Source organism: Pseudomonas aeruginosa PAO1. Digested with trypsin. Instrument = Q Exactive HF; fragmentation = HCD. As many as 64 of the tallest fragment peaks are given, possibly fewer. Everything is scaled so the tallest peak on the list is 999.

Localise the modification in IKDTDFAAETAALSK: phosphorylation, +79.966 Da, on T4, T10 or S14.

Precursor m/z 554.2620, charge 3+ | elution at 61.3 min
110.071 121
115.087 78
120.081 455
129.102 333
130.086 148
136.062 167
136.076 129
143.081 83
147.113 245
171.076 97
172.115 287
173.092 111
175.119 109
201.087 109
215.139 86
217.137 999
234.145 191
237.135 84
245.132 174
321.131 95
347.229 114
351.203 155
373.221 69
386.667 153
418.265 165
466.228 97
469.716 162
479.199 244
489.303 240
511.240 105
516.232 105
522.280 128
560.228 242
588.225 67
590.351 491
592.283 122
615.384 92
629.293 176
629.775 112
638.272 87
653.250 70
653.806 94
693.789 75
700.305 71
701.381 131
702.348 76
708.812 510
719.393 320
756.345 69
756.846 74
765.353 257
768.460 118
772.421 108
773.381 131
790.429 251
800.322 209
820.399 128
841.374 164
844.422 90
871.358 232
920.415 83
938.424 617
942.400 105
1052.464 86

The modification lies on T4, hence IKDT[Phospho]DFAAETAALSK. On the basis of y(6) at 590.351, y(7) at 719.393 and y(8) at 790.429, the site that fits is T4, not T10. A fit to y(6) at 590.351, y(7) at 719.393 and y(8) at 790.429 is obtained with T4 and not with S14.

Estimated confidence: very strong
Fragment assignments:
120.081: immonium F
129.102: y(1)-H2O
130.086: y(1)-NH3
147.113: y(1)
234.145: y(2)
347.229: y(3)
418.265: y(4)
489.303: y(5)
590.351: y(6)
653.250: b(5)
701.381: y(7)-H2O
702.348: b(6)-H3PO4
719.393: y(7)
765.353: y(14)-H2O^2
772.421: y(8)-H2O
773.381: b(7)-H3PO4
790.429: y(8)
800.322: b(6)
844.422: b(8)-H3PO4
871.358: b(7)
942.400: b(8)